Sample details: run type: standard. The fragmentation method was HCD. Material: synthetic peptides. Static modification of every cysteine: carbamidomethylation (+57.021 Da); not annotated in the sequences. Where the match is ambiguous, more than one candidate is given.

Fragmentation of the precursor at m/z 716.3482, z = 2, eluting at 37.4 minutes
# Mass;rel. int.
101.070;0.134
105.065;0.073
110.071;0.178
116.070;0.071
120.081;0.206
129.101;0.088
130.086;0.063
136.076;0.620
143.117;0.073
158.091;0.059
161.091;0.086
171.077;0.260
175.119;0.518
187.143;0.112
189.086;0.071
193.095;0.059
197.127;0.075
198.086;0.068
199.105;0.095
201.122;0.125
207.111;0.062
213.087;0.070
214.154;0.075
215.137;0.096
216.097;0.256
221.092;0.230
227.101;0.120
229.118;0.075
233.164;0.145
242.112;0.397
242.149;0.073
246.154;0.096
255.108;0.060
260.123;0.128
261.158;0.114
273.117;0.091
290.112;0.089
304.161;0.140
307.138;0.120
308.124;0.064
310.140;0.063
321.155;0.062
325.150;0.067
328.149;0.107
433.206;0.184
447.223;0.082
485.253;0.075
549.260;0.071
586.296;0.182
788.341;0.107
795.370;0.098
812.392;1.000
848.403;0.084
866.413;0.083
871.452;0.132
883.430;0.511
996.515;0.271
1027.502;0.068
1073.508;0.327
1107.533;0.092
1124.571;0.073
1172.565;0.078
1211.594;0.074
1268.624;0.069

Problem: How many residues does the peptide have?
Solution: It has 12 residues.

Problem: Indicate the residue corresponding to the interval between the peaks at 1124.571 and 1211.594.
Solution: Gap of 87.023 observed, consistent with residue mass 87.032 for serine (S).

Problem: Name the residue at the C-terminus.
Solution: Arginine, i.e. R.

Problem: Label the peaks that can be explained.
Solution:
y1 +R: 175.119
y3 +FY: 485.253
y4 +T: 586.296
y6 +PE: 812.392
y7 +A: 883.430
y8 +L: 996.515
y9 +Q: 1124.571
y10 +S: 1211.594
y11 +G: 1268.624
b2 +YG: 221.092
b3 +S: 308.124
b5 +QL: 549.260
y1-NH3: 158.091
y2-NH3: 321.155
y6-NH3: 795.370
b3-H2O: 290.112
a2: 193.095
int. SQ-H2O: 198.086
int. QL-CO: 214.154
int. SQ: 216.097
int. PE: 227.101
int. QL: 242.149
int. GSQ-H2O: 255.108
int. GSQ: 273.117
int. PET-H2O: 310.140
int. PET: 328.149
Q immonium: 101.070
F immonium: 120.081
Y immonium: 136.076

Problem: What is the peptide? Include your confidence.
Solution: YGSQLAPETFYR (confidence 0.99)

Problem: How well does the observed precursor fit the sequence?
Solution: The computed m/z is 716.3488; the error is therefore -0.8 ppm.

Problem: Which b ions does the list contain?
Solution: b2, b3 and b5.

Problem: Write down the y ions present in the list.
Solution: y1, y3, y4, y6, y7, y8, y9, y10 and y11.

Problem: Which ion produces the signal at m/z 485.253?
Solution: That's y3 at m/z 485.253, in other words the last 3 residues (FYR), charge 1+.